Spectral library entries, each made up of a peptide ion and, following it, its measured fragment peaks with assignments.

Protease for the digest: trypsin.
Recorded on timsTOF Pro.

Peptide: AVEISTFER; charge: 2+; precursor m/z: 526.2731
210.568 2
228.110 2
241.128 3
248.137 2
249.123 2 int. TF
250.123 3
277.118 2 int. FE
287.129 4
300.150 4
300.630 3
304.159 3 y(2)
311.149 2 y(5)-H2O²⁺
318.144 3
352.137 2
367.712 2
375.620 2
384.150 2
394.172 2
395.189 3
398.163 2
399.198 2
413.199 2
414.207 2
418.634 2
420.224 2
421.112 2
434.199 16 y(3)-NH3
451.226 12 y(3)
461.174 2
509.036 2
517.242 5
530.270 1
531.269 4
534.265 5 y(4)-H2O
545.175 2
552.276 21 y(4)
553.268 3
560.272 5
578.278 2
595.277 3
596.316 1
597.287 2
603.289 3
604.269 5
605.304 3
609.295 2
621.299 16 y(5)-H2O
624.292 2
639.307 100 y(5)
640.341 2
649.297 2
695.349 4
704.368 3
716.372 3
717.345 3
734.367 5
752.391 76 y(6)
752.413 2
837.409 7
845.426 2
863.421 25 y(7)-H2O
863.448 2
880.467 5
881.433 100 y(7)
Chance of being right: 0.99

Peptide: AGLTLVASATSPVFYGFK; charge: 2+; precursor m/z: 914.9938
215.138 11 int. LT
254.145 7
315.201 6 a(4)
325.184 28 b(4)-H2O
343.198 33 b(4)
351.203 14 y(3)
357.243 8
367.230 5
397.239 7
412.226 5
412.258 10
424.253 9
428.282 33
428.293 11
438.268 43 b(5)-H2O
442.265 7
443.268 7
456.279 79 b(5)
466.294 4
484.310 18
507.285 6
509.308 7
513.298 10
514.260 11 y(4)
527.321 7
527.353 46 a(6)
537.338 37 b(6)-H2O
555.349 65 b(6)
563.352 9
578.321 5
581.374 5
582.373 7
593.310 6 y(11)-H2O²⁺
596.336 18
598.390 23 a(7)
600.328 5
608.372 29 b(7)-H2O
624.372 5
626.386 24 b(7)
628.400 5
661.332 20 y(5)
671.371 7
687.359 5 y(13)²⁺
695.403 13 b(8)-H2O
696.409 18
713.422 32 b(8)
766.443 20 b(9)-H2O
784.468 13 b(9)
793.404 9
848.436 5
857.455 43 y(7)
862.952 5
885.498 22 b(10)
905.989 11 parent-H2O²⁺
936.519 7
944.486 50 y(8)
1045.534 81 y(9)
1116.566 29 y(10)
1203.599 86 y(11)
1203.653 5
1256.619 5 y(12)-H2O
1274.640 100 y(12)
1373.704 50 y(13)
2742.938 20
Chance of being right: 0.99

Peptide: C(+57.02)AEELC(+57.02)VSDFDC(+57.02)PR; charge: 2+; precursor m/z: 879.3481
361.116 5 b(3)
432.197 2 y(3)
459.151 1
462.165 1 a(4)
490.158 7 b(4)
520.232 2
547.226 2 y(4)
575.246 2 a(5)
587.212 3
603.242 5 b(5)
672.262 2
719.328 1
735.282 1 a(6)
751.367 1
763.272 5 b(6)
772.338 1
809.319 2 y(6)
834.353 4
862.345 3 b(7)
869.876 4
870.843 2 parent-NH3²⁺
896.355 17 y(7)
995.418 7 y(8)
1039.445 3
1057.461 3
1155.453 16 y(9)
1268.534 8 y(10)
1298.609 1
1363.558 1
1364.566 1
1388.580 2
1397.575 3 y(11)
1498.727 3
1642.714 2
1739.738 12
1756.752 100
1757.690 10 parent
1947.194 2
Chance of being right: 0.99

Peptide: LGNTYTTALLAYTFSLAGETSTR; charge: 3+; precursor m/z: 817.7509
249.112 5
259.136 6 y(2)-NH3
265.115 4 int. TY
318.142 12
331.176 7
358.213 6
363.200 7 y(3)
371.259 6
431.719 5
464.254 12
516.279 4
520.236 7
531.298 6
532.268 15
545.321 5
547.722 9
553.338 6
560.308 7
560.807 11
576.289 7 y(11)-H2O²⁺
593.286 11 y(5)
613.328 4
613.803 6
632.293 13 b(6)-H2O
650.311 66 b(6)
650.828 7
659.316 4
662.348 7
683.362 13
683.854 9
692.333 5
692.359 9
693.834 5 y(13)-NH3²⁺
704.313 5 y(7)-NH3
721.345 100 y(7)
758.392 6
762.407 5
785.469 5
794.380 6
805.386 5
806.383 12
819.472 4
822.388 8 b(8)
834.426 31 y(8)
839.426 5
863.482 4
883.967 6
900.443 10
918.462 7 b(9)-NH3
921.460 54 y(9)
935.479 26 b(9)
1028.578 4
1032.490 5
1048.576 8 b(10)
1049.570 19
1068.528 18 y(10)
1119.604 5 b(11)
1121.596 7
1125.542 4
1152.598 6
1169.578 14 y(11)
1283.664 6
1367.689 4
1368.706 5
Chance of being right: 0.99